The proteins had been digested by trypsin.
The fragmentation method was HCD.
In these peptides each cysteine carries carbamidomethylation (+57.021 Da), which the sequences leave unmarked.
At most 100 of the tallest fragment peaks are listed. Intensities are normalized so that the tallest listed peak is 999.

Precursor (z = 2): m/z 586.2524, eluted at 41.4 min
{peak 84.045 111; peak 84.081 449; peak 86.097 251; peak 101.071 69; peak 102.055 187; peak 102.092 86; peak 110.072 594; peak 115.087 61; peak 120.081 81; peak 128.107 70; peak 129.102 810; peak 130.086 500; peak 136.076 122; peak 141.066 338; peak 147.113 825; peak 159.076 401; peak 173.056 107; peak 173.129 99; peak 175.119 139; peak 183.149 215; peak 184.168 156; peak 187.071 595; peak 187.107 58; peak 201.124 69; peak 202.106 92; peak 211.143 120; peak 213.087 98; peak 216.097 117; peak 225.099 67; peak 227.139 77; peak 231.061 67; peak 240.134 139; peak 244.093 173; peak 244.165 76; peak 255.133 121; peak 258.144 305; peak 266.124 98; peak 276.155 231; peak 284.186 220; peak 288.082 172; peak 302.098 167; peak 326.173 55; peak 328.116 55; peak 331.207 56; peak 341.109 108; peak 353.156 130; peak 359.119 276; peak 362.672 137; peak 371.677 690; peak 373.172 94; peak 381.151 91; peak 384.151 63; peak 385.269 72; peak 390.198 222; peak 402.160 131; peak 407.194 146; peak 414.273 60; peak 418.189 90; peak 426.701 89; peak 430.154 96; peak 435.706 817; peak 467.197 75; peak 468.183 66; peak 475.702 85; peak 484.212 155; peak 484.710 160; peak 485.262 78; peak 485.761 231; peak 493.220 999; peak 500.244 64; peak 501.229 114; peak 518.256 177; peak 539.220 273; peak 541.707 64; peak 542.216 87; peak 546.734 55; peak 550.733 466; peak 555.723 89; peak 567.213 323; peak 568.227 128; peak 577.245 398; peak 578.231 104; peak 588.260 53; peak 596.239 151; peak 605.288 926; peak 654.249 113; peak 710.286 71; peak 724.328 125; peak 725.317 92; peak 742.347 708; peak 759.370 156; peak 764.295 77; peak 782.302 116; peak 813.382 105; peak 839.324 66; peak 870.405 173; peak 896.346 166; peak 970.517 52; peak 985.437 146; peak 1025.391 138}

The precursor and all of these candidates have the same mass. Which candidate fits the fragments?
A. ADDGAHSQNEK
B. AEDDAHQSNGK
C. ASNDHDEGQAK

A fits best.

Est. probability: 99%
Interpreted peaks: imm E-H2O (84.045), imm K-NH3 (84.081), imm Q (101.071), imm E (102.055), imm H (110.072), y1-H2O (129.102), y1-NH3 (130.086), y1 (147.113), a2 (159.076), DG internal (173.056), b2 (187.071), SQ internal (216.097), HS internal (225.099), DD internal (231.061), NE internal (244.093), y2-H2O (258.144), GAH internal (266.124), y2 (276.155), DDG internal (288.082), b3 (302.098), b4-H2O (341.109), HSQ internal (353.156), b4 (359.119), y6-H2O++ (362.672), y6++ (371.677), y3-NH3 (373.172), DGAH internal (381.151), y3 (390.198), a5 (402.160), y7++ (407.194), y8-H2O++ (426.701), b5 (430.154), y8++ (435.706), HSQN internal (467.197), y9-H2O++ (484.212), y9-NH3++ (484.710), y9++ (493.220), y4-H2O (500.244), y4-NH3 (501.229), y4 (518.256), a6 (539.220), y10-NH3++ (542.216), y10++ (550.733), b6 (567.213), prec-H2O++ (577.245), y5-NH3 (588.260), y5 (605.288), b7 (654.249), y6-NH3 (725.317), y6 (742.347), b8-H2O (764.295), b8 (782.302), y7 (813.382), y8 (870.405), b9 (896.346), y9 (985.437), b10 (1025.391)